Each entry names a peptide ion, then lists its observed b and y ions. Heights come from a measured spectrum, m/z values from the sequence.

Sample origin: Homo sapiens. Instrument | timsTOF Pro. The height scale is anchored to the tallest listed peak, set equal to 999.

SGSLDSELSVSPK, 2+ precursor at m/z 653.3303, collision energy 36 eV
331.198 719 y3
517.298 516 y5
630.382 999 y6
676.278 601 b7
846.457 719 y8
876.395 924 b9
961.484 569 y9

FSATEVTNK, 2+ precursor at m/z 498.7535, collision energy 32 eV
261.156 426 y2
362.203 470 y3
461.272 999 y4
590.314 529 y5
691.362 257 y6
762.399 654 y7
849.431 852 y8

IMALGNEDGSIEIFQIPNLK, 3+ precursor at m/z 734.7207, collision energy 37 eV
245.132 610 b2
316.169 720 b3
374.240 311 y3
471.293 973 y4
486.274 850 b5
584.377 363 y5
600.317 415 b6
712.435 474 y6
729.360 363 b7
859.504 999 y7
901.408 539 b9
972.588 409 y8
988.440 272 b10
1101.525 136 b11
1101.630 759 y9
1230.567 324 b12

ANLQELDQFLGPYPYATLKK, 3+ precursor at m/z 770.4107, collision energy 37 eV
275.208 746 y2
299.171 999 b3
410.750 505 y7(2+)
427.230 500 b4
489.340 436 y4
540.808 551 y9(2+)
556.273 161 b5
560.377 609 y5
569.319 316 y10(2+)
625.861 402 y11(2+)
669.357 454 b6
763.424 528 y13(2+)
784.384 505 b7
820.493 574 y7
820.938 103 y14(2+)
877.480 448 y15(2+)
912.442 373 b8
942.001 442 y16(2+)
983.556 144 y8
1006.030 465 y17(2+)
1059.510 368 b9
1062.572 52 y18(2+)
1080.609 454 y9
1119.594 368 y19(2+)
1137.630 368 y10
1250.714 373 y11
1397.783 316 y12

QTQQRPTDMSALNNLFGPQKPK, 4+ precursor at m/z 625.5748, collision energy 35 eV
299.190 999 y5(2+)
401.235 647 y7(2+)
587.269 891 b10(2+)
597.372 72 y5
654.393 460 y6
707.396 589 y13(2+)
736.352 374 b13(2+)
801.462 525 y7
914.546 503 y8
923.449 151 b16(2+)
955.459 474 b8
1000.486 978 b18(2+)
1173.532 158 b10
1244.569 295 b11